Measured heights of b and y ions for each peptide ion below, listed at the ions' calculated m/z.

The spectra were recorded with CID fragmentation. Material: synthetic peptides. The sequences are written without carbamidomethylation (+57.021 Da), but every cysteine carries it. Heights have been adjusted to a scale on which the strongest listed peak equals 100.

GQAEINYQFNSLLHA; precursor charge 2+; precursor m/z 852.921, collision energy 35
257.12/2 "b3", 340.20/6 "y3", 386.17/8 "b4", 453.28/10 "y4", 499.25/12 "b5"
540.31/20 "y5", 546.78/1 "y9++", 603.80/2 "y10++", 613.29/7 "b6", 654.36/36 "y6"
660.34/5 "y11++", 724.86/6 "y12++", 760.38/39 "y13++", 776.36/22 "b7", 801.43/63 "y7"
808.40/36 "b14++", 824.41/14 "y14++", 904.42/11 "b8", 929.48/59 "y8", 1051.48/13 "b9"
1092.55/62 "y9", 1165.53/11 "b10", 1206.59/100 "y10", 1252.56/6 "b11", 1319.67/38 "y11"
1365.64/4 "b12", 1448.72/12 "y12", 1478.73/6 "b13", 1519.75/8 "y13"

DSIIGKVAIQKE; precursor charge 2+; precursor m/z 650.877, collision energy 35
203.07/2 "b2", 276.16/21 "y2", 307.68/1 "b6++", 316.15/24 "b3", 344.21/3 "y6++"
357.21/3 "b7++", 392.73/2 "b8++", 404.21/11 "y3", 408.25/3 "y7++", 429.23/13 "b4"
436.76/10 "y8++", 449.27/4 "b9++", 486.26/8 "b5", 493.31/25 "y9++", 513.30/4 "b10++"
517.30/20 "y4", 549.85/18 "y10++", 577.35/10 "b11++", 588.34/30 "y5", 593.36/43 "y11++"
614.35/16 "b6", 687.40/28 "y6", 713.42/27 "b7", 784.46/26 "b8", 815.50/23 "y7"
872.52/100 "y8", 897.54/34 "b9", 985.60/40 "y9", 1025.60/38 "b10", 1098.69/3 "y10"
1153.69/2 "b11"

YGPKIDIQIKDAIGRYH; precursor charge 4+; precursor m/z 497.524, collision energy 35
156.08/3 "y1", 221.09/2 "b2", 266.63/2 "y4++", 323.18/3 "y5++", 337.68/1 "b6++"
358.70/14 "y6++", 394.22/1 "b7++", 400.89/2 "y10+++", 416.21/5 "y7++", 438.58/100 "y11+++"
446.24/1 "b4", 458.25/5 "b8++", 475.24/2 "y3", 476.92/4 "y12+++", 480.26/15 "y8++"
514.79/4 "b9++", 532.26/31 "y4", 536.80/36 "y9++", 556.99/6 "b15+++", 557.32/7 "y14+++"
559.32/2 "b5", 578.84/1 "b10++", 589.67/29 "y15+++", 600.83/10 "y10++", 608.68/24 "y16+++"
611.34/6 "b16+++", 636.35/18 "b11++", 645.35/4 "y5", 657.37/5 "y11++", 671.87/18 "b12++"
674.35/39 "b6", 714.88/4 "y12++", 716.38/5 "y6", 771.43/6 "y13++", 787.43/6 "b7"
831.41/7 "y7", 835.47/1 "y14++", 915.49/4 "b8", 916.51/2 "b16++", 1028.58/3 "b9"

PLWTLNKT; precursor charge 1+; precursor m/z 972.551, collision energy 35
397.22/5 "b3", 498.27/9 "b4", 576.34/5 "y5", 611.36/11 "b5", 725.40/15 "b6"
762.41/7 "y6", 853.49/100 "b7"

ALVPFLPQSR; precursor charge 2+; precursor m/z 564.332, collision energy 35
185.13/6 "b2", 284.20/17 "b3", 422.74/100 "y7++", 472.27/14 "y8++", 487.26/7 "y4"
600.35/2 "y5", 641.40/6 "b6", 844.47/67 "y7", 943.54/2 "y8"

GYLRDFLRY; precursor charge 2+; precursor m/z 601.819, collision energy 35
221.09/10 "b2", 338.18/10 "y2", 435.24/50 "y6++", 451.27/5 "y3", 490.28/30 "b4"
491.78/10 "y7++", 511.28/100 "b8++", 598.33/10 "y4", 605.30/15 "b5", 713.36/35 "y5"
752.37/15 "b6", 865.46/40 "b7"

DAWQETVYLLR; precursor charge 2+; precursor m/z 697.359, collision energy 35
288.20/21 "y2", 373.15/21 "b3", 382.74/2 "y6++", 401.29/31 "y3", 501.21/11 "b4"
511.29/5 "y8++", 564.35/100 "y4", 604.33/84 "y9++", 630.25/27 "b5", 639.85/2 "y10++"
663.42/26 "y5", 731.30/12 "b6", 764.47/50 "y6", 830.37/27 "b7", 893.51/71 "y7"
993.43/19 "b8", 1021.57/60 "y8", 1106.52/20 "b9", 1207.65/2 "y9", 1219.60/21 "b10"